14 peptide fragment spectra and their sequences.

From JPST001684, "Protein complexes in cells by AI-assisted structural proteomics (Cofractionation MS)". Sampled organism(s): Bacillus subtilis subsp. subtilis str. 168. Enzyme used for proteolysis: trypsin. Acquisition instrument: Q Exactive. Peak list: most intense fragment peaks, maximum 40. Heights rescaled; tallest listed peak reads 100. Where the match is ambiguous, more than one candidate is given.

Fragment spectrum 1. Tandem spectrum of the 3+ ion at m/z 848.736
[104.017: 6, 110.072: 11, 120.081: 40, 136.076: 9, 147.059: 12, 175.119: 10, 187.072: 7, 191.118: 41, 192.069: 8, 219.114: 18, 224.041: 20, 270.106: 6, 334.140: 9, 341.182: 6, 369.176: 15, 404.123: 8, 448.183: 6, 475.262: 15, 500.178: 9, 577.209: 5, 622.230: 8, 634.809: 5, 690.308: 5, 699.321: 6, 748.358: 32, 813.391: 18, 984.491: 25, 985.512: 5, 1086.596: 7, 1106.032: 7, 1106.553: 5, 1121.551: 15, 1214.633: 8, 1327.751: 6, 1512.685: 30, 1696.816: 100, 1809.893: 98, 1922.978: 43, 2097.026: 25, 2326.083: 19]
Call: AFDNC[+71.0371]LLAIDEFHHVSADVNSR
Confidence: fairly confident, 90%
Identified fragments: 110.072 = immonium H, 120.081 = immonium F, 175.119 = y1+, 187.072 = internal AD, 191.118 = a2+, 219.114 = b2+, 334.140 = b3+, 404.123 = internal DNC[+71.0371], 448.183 = b4+, 475.262 = y4+, 622.230 = b5+, 634.809 = y11++, 748.358 = y7+, 813.391 = y14++, 984.491 = y9+, 1106.032 = y19++, 1121.551 = y10+, 1512.685 = y13+, 1696.816 = y15+, 1809.893 = y16+, 1922.978 = y17+, 2097.026 = y18+, 2326.083 = y20+

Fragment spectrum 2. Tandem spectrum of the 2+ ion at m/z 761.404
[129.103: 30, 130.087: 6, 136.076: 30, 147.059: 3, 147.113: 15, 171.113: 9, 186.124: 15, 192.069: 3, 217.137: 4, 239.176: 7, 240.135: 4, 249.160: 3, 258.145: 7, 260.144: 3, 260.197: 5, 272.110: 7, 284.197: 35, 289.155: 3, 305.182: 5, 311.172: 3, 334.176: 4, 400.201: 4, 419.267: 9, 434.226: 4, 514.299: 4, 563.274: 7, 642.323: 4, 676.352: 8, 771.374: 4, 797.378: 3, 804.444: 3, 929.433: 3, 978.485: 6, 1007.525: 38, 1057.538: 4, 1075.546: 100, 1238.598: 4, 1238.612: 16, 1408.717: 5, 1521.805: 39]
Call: LGLYPC[+71.0371]KLEEGTK
Confidence: fairly confident, 90%
Identified fragments: 129.103 = y1-H2O+, 130.087 = y1-NH3+, 136.076 = immonium Y, 147.113 = y1+, 171.113 = b2+, 284.197 = b3+, 305.182 = y3+, 334.176 = internal GLY, 400.201 = internal PC[+71.0371]K, 434.226 = y4+, 676.352 = y6+, 771.374 = internal PC[+71.0371]KLEE, 804.444 = y7+, 978.485 = y8+, 1057.538 = y9-H2O+, 1075.546 = y9+, 1238.612 = y10+, 1408.717 = y12+, 1521.805 = parent+

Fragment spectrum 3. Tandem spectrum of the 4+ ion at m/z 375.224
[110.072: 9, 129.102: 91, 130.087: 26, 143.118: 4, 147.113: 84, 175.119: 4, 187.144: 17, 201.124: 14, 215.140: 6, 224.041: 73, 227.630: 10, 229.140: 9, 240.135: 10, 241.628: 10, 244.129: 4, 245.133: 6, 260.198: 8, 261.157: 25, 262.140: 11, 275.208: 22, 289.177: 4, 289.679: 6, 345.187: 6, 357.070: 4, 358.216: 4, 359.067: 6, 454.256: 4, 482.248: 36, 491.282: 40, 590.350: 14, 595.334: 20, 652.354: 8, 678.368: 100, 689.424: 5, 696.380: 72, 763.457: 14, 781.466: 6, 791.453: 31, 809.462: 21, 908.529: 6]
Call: RTSHITIVVSEKK
Confidence: confident, 99%
Identified fragments: 110.072 = immonium H, 129.102 = y1-H2O+, 130.087 = y1-NH3+, 147.113 = y1+, 187.144 = internal IT-CO, 215.140 = internal IT, 241.628 = b4++, 275.208 = y2+, 289.177 = y10++++, 345.187 = b3+, 482.248 = b4+, 491.282 = y4+, 590.350 = y5+, 595.334 = b5+, 678.368 = b6-H2O+, 689.424 = y6+, 696.380 = b6+, 781.466 = a7+, 791.453 = b7-H2O+, 809.462 = b7+, 908.529 = b8+

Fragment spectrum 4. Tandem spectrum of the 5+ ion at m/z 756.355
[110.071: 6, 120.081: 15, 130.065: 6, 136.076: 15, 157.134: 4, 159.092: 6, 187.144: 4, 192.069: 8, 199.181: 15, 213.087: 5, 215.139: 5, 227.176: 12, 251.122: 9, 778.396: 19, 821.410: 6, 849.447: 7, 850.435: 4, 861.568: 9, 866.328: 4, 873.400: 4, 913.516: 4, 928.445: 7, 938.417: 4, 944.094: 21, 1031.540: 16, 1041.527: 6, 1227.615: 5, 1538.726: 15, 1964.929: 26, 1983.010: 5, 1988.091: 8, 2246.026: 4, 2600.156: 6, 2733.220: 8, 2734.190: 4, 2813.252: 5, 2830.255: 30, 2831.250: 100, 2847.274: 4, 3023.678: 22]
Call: ILFAWM[+15.9949]AVPDQDEGSHPTIDC[+71.0371]HWIHC[+71.0371]MTLPR
Confidence: fairly confident, 90%
Identified fragments: 110.071 = immonium H, 120.081 = immonium F, 159.092 = immonium W, 187.144 = internal TI-CO, 199.181 = a2+, 213.087 = internal PD, 215.139 = internal TI, 227.176 = b2+, 778.396 = b6+, 849.447 = b7+, 873.400 = y21+++, 928.445 = y7+, 944.094 = y23+++, 1041.527 = y8+, 1227.615 = y9+, 1538.726 = y11+, 1964.929 = y15+, 2246.026 = y18+, 2600.156 = y21-H2O+, 2733.220 = y22+, 2813.252 = y23-NH3+, 2830.255 = y23+, 2831.250 = y23+ isotope

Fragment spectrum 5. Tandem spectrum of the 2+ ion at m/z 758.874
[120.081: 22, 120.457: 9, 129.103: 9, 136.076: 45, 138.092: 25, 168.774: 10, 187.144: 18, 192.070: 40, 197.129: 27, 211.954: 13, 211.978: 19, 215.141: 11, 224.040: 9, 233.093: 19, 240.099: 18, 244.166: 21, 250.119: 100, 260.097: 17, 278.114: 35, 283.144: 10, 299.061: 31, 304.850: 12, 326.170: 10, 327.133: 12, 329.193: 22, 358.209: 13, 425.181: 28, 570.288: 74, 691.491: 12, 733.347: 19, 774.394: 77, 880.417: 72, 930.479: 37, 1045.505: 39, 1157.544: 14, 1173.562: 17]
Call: LTEQDGVTC[+71.0371]GLGPR
Confidence: fairly confident, 90%
Identified fragments: 187.144 = a2+, 197.129 = b2-H2O+, 215.141 = b2+, 326.170 = b3-H2O+, 329.193 = y3+, 774.394 = y7+, 930.479 = y9+, 1045.505 = y10+, 1173.562 = y11+

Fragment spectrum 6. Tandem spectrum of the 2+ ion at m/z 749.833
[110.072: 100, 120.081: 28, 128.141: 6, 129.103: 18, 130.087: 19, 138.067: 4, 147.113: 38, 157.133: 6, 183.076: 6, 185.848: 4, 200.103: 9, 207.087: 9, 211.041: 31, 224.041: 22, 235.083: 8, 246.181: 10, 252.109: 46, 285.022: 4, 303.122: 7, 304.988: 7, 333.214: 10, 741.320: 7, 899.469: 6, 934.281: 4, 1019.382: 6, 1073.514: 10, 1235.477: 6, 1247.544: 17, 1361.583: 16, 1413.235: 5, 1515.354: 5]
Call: HNC[+71.0371]C[+71.0371]GFGGTFSVK
Confidence: fairly confident, 90%
Identified fragments: 110.072 = immonium H, 120.081 = immonium F, 129.103 = y1-H2O+, 130.087 = y1-NH3+, 147.113 = y1+, 235.083 = b2-NH3+, 246.181 = y2+, 252.109 = b2+, 333.214 = y3+, 741.320 = parent-NH3++, 899.469 = y9+, 1019.382 = b9+, 1073.514 = y10+, 1235.477 = b11-H2O+

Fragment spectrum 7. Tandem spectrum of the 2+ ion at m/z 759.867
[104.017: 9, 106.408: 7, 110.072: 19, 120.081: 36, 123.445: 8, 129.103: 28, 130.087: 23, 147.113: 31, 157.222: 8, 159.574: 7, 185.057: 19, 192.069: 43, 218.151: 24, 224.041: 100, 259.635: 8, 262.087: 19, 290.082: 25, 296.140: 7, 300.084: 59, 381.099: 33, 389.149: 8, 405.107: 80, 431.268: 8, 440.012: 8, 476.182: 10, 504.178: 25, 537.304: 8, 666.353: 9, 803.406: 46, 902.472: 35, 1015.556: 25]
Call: DC[+71.0371]DVLVHEATFAK
Confidence: fairly confident, 90%
Identified fragments: 110.072 = immonium H, 120.081 = immonium F, 129.103 = y1-H2O+, 130.087 = y1-NH3+, 147.113 = y1+, 218.151 = y2+, 262.087 = a2+, 290.082 = b2+, 389.149 = internal C[+71.0371]DV, 405.107 = b3+, 476.182 = a4+, 504.178 = b4+, 537.304 = y5+, 666.353 = y6+, 803.406 = y7+, 902.472 = y8+, 1015.556 = y9+

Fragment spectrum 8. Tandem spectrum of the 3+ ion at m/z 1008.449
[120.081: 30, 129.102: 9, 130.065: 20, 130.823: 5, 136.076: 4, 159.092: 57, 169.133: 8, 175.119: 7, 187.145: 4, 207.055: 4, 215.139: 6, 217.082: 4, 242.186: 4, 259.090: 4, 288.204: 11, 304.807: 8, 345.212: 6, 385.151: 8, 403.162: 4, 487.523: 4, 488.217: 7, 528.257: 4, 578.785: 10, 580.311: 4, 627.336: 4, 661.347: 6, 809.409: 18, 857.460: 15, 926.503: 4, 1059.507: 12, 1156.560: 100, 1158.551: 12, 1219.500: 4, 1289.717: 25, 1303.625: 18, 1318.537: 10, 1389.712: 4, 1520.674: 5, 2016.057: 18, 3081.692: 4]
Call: ETNNNTC[+71.0371]IEEVWSEFPSYTQYEIR
Confidence: fairly confident, 90%
Identified fragments: 120.081 = immonium F, 136.076 = immonium Y, 159.092 = immonium W, 175.119 = y1+, 217.082 = internal SE, 259.090 = internal EE, 288.204 = y2+, 385.151 = internal WSE-H2O, 403.162 = internal WSE, 578.785 = y9++, 580.311 = y4+, 809.409 = y6+, 1059.507 = y8+, 1156.560 = y9+, 1219.500 = b10+, 1303.625 = y10+, 1318.537 = b11+

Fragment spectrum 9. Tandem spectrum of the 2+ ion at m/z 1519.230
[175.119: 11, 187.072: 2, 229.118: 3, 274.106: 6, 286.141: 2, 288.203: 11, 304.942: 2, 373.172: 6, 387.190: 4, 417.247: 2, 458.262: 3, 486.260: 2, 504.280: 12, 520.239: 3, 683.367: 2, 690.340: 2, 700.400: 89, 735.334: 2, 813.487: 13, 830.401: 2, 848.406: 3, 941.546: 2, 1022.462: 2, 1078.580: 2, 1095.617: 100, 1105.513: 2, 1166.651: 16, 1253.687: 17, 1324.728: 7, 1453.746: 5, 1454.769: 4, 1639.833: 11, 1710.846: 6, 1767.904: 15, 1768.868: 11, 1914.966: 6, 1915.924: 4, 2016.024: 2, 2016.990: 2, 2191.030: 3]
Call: LSGEVFGSAC[+71.0371]TFGAGEEASAPGQIPVSELR
Confidence: fairly confident, 90%
Identified fragments: 175.119 = y1+, 187.072 = internal GE, 229.118 = internal EV, 274.106 = internal SGE, 286.141 = internal GEV, 288.203 = y2+, 373.172 = internal SGEV, 387.190 = b4+, 417.247 = y3+, 458.262 = a5+, 486.260 = b5+, 504.280 = y4+, 683.367 = y6-NH3+, 690.340 = b7+, 700.400 = y6+, 813.487 = y7+, 830.401 = b9-H2O+, 848.406 = b9+, 941.546 = y8+, 1022.462 = b10+, 1078.580 = y10-NH3+, 1095.617 = y10+, 1105.513 = b11-H2O+, 1166.651 = y11+, 1253.687 = y12+, 1324.728 = y13+, 1453.746 = y14+, 1639.833 = y16+, 1710.846 = y17+, 1767.904 = y18+, 1914.966 = y19+, 2016.024 = y20+

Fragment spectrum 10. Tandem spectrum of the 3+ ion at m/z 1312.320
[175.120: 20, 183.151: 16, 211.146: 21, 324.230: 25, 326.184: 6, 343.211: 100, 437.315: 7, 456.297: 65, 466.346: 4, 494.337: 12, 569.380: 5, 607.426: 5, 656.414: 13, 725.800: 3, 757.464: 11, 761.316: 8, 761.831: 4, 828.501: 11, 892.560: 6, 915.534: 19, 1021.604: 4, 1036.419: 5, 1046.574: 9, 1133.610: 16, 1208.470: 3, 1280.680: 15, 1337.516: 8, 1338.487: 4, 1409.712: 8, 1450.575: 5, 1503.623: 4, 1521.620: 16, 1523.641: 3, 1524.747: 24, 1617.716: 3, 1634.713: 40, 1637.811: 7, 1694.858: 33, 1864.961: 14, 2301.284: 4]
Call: WVGMC[+71.0371]GEMAGDEIAIPILLGLGLDEFSMSATSILPAR
Confidence: fairly confident, 90%
Identified fragments: 175.120 = y1+, 183.151 = internal IP-CO, 211.146 = internal IP, 324.230 = internal IPI, 326.184 = y3-NH3+, 343.211 = y3+, 437.315 = internal IPIL, 456.297 = y4+, 494.337 = internal PILLG, 569.380 = y5+, 607.426 = internal PILLGL, 656.414 = y6+, 757.464 = y7+, 828.501 = y8+, 915.534 = y9+, 1036.419 = b9+, 1046.574 = y10+, 1133.610 = y11+, 1208.470 = b11+, 1280.680 = y12+, 1337.516 = b12+, 1409.712 = y13+, 1450.575 = b13+, 1503.623 = b14-H2O+, 1521.620 = b14+, 1524.747 = y14+, 1634.713 = b15+, 1694.858 = y16+, 1864.961 = y18+, 2301.284 = y22+

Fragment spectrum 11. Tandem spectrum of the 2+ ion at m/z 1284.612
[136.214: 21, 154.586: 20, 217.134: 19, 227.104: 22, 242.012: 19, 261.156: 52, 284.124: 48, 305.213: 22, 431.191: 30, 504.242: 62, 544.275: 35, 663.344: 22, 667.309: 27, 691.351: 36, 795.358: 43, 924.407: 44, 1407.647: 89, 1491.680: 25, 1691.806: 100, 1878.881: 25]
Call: FPEGFLWGGAVAANQVEGAYNEGGK
Confidence: fairly confident, 90%
Identified fragments: 217.134 = a2+, 227.104 = internal PE, 261.156 = y3+, 284.124 = internal PEG, 431.191 = b4+, 504.242 = y5+, 544.275 = internal PEGFL, 667.309 = y6+, 691.351 = b6+, 795.358 = y8+, 924.407 = y9+, 1407.647 = y14+, 1691.806 = y18+

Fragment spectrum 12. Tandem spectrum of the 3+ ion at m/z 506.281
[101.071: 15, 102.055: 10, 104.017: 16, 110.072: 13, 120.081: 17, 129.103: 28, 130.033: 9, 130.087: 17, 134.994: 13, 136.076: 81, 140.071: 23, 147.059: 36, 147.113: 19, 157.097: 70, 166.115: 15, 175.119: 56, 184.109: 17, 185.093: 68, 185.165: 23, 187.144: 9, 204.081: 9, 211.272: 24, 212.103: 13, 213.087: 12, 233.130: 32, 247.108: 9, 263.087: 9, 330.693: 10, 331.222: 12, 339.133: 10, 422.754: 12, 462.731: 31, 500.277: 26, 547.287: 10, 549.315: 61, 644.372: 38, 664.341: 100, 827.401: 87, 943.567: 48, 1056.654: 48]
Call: QTGC[+71.0371]LVIAISERR
Confidence: fairly confident, 90%
Identified fragments: 101.071 = a1+, 102.055 = immonium E, 166.115 = y2++, 175.119 = y1+, 212.103 = b2-H2O+, 213.087 = b2-NH3+, 330.693 = y5++, 331.222 = y2+, 422.754 = y7++, 500.277 = parent-H2O+++, 547.287 = y4+, 644.372 = y11++, 943.567 = y8+, 1056.654 = y9+

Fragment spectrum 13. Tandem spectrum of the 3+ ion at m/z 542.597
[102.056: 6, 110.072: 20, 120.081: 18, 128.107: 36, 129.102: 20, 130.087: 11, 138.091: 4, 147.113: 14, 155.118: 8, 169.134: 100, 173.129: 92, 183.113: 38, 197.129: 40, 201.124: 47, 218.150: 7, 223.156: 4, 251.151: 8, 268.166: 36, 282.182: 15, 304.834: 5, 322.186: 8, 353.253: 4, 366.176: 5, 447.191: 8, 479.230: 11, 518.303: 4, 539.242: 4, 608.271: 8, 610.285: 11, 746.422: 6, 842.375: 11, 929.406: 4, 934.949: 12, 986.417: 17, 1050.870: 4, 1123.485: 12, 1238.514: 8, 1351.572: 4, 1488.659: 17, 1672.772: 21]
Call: DM(+15.99)LALVDELASMSSK
Confidence: fairly confident, 90%
Identified fragments: 102.056 = immonium E, 129.102 = y1-H2O+, 130.087 = y1-NH3+, 147.113 = y1+, 447.191 = b4+, 539.242 = y5+, 610.285 = y6+

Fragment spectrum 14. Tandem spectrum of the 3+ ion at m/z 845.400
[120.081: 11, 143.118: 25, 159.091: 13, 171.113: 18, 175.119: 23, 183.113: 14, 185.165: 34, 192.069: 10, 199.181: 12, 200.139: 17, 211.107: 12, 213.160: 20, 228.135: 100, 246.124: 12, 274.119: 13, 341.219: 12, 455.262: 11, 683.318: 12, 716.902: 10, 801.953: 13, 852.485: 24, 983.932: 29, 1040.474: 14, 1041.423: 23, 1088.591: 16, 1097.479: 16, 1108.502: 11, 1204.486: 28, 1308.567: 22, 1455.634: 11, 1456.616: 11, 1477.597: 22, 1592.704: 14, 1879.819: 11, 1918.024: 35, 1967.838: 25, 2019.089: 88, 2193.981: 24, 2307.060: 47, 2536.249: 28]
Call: INLNISSEAHFAEC[+71.0371]EAETTVER
Confidence: fairly confident, 90%
Identified fragments: 120.081 = immonium F, 175.119 = y1+, 200.139 = a2+, 211.107 = b2-NH3+, 228.135 = b2+, 341.219 = b3+, 455.262 = b4+, 983.932 = y17++, 1040.474 = y18++, 1097.479 = y19++, 1108.502 = y9+, 1308.567 = y11+, 1455.634 = y12+, 1592.704 = y13+, 1879.819 = y16+, 2193.981 = y19+, 2307.060 = y20+